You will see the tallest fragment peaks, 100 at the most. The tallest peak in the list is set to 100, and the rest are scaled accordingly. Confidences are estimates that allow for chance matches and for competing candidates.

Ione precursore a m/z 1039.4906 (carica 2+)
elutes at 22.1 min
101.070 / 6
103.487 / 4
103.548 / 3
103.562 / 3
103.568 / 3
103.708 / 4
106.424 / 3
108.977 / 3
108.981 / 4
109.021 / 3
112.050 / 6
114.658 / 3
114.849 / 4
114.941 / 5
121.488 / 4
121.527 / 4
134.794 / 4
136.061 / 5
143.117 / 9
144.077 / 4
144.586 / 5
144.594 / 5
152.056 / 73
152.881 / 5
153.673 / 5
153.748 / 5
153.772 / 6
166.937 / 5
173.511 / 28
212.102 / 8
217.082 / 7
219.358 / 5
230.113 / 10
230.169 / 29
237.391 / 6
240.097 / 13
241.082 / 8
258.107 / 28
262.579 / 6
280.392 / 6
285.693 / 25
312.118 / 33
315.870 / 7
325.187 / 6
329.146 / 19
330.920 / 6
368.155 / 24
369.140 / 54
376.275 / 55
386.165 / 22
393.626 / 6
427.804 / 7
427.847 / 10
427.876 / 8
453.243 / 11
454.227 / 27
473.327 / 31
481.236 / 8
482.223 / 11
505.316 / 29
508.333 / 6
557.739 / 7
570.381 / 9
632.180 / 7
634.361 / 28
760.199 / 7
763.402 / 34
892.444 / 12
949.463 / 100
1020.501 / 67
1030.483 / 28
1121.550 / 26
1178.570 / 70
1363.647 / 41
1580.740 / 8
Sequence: QEAGISEGQGTAGEEEEK[+229.1629]
Reliability: almost certain
Alternatives: nothing close
PTMs: a TMT 6/10/11-plex tag on K18
Theoretical neutral mass: 2076.9650 Da
Error: +0.8 ppm
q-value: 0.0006
From protein: Density-regulated protein (DENR, O43583)
Protein positions: 76-93
Protein's organism: Homo sapiens
Assignments: 101.070 -> a1 | 217.082 -> int. SE | 230.113 -> a2 | 230.169 -> intact tag | 240.097 -> b2-H2O | 241.082 -> b2-NH3 | 258.107 -> b2 | 312.118 -> b3-NH3 | 329.146 -> b3 | 368.155 -> b4-H2O | 369.140 -> b4-NH3 | 376.275 -> y1 | 386.165 -> b4 | 481.236 -> b5-H2O | 482.223 -> b5-NH3 | 505.316 -> y2 | 634.361 -> y3 | 763.402 -> y4 | 892.444 -> y5 | 949.463 -> y6 | 1020.501 -> y7 | 1030.483 -> precursor-H2O^2+ | 1121.550 -> y8 | 1178.570 -> y9 | 1363.647 -> y11

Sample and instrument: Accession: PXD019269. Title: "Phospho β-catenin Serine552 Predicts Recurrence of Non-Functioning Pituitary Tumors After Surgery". This one is from Homo sapiens. Experimental condition: material: pituitary tumour tissue; clinical group: non-functioning pituitary tumour; extract: TiO2 phosphopeptide enrichment; tmt channels: non-invasive/non-recurrent (126), invasive (127, 129), recurrent (130); fraction: bRPLC fraction 4. The enzyme used for digestion was trypsin. These are HCD spectra acquired on LTQ Orbitrap.